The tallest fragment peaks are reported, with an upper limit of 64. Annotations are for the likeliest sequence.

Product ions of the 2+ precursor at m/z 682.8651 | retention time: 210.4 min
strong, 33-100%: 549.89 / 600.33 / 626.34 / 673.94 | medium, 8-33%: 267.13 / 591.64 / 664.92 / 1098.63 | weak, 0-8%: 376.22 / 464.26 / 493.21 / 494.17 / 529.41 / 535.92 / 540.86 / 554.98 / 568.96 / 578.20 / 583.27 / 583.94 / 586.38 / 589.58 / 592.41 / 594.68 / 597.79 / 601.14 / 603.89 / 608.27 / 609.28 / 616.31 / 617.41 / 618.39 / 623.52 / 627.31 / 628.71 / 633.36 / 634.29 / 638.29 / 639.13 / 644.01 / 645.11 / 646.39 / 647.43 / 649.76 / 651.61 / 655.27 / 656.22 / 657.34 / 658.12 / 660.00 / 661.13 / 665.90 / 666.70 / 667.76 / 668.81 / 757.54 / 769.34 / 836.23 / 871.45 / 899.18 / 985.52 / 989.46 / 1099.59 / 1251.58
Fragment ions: 267.13: y(2), 757.54: b(5), 871.45: b(6), 985.52: b(7), 1098.63: b(8), 626.34: b(4)-H2O, 673.94: precursor-H2O++, 627.31: b(4)-H2O iso1, 1099.59: b(8) iso1
Suggested sequence: (tmt)-AVEDLNNLTF
Est. probability: 99%
Mods: a TMT 6/10/11-plex tag on the N-terminus | Precursor mass error: -2.2 ppm | Bonds covered: 4 of 9 | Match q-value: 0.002 | Peptide ends: one end was not made by the enzyme | Residues whose order the peaks leave open: A1-L5, T9-F10

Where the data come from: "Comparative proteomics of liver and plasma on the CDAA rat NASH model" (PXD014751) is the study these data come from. Sample: Rattus norvegicus. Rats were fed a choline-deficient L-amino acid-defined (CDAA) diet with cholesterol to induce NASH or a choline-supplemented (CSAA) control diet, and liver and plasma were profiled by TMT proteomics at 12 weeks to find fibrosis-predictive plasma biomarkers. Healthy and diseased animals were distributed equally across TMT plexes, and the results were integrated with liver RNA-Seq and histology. Sample conditions: strain: Han Wistar (RjHan:WI); time: 12 weeks on diet; diet: CDAA and CSAA animals mixed in one TMT plex. Proteins were subjected to digestion with trypsin. MS2 spectra: CID, acquired on Orbitrap Fusion Lumos. Expect fragment mass errors of up to 0.5 m/z.